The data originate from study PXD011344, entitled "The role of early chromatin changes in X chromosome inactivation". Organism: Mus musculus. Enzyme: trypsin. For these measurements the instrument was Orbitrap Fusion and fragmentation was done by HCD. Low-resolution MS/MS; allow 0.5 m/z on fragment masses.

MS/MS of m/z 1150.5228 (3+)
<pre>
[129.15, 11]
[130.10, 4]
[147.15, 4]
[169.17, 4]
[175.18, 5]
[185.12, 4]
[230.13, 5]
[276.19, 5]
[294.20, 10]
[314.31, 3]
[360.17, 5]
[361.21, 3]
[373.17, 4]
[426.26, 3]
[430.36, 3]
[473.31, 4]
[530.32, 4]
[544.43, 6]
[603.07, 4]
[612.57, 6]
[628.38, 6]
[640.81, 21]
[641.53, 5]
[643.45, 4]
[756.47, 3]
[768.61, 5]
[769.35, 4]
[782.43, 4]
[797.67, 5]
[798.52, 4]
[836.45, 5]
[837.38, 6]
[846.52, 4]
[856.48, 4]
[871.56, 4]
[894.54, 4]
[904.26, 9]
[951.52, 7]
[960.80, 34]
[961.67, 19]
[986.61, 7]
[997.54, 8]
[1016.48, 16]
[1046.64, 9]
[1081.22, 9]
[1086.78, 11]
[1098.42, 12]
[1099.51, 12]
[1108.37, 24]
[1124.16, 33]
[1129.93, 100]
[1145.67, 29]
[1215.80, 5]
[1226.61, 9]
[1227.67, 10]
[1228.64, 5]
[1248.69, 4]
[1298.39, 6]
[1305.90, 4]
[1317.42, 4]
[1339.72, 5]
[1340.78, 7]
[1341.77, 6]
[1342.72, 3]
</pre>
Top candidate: AGPEADKEQAWDDEENAGPVLQFDYEALANR selected as M+1
How sure: 0.80
Neutral mass: 3448.547 Da (M+1 peak)
Fragment ions: 129.15 is b2, 175.18 is y1, 360.17 is y3, 426.26 is b5, 473.31 is y4, 544.43 is y5, 640.81 is b12-H2O++, 768.61 is y13++, 951.52 is y8, 997.54 is b10, 1046.64 is b20-H2O++, 1098.42 is y9, 1226.61 is y10, 1339.72 is y11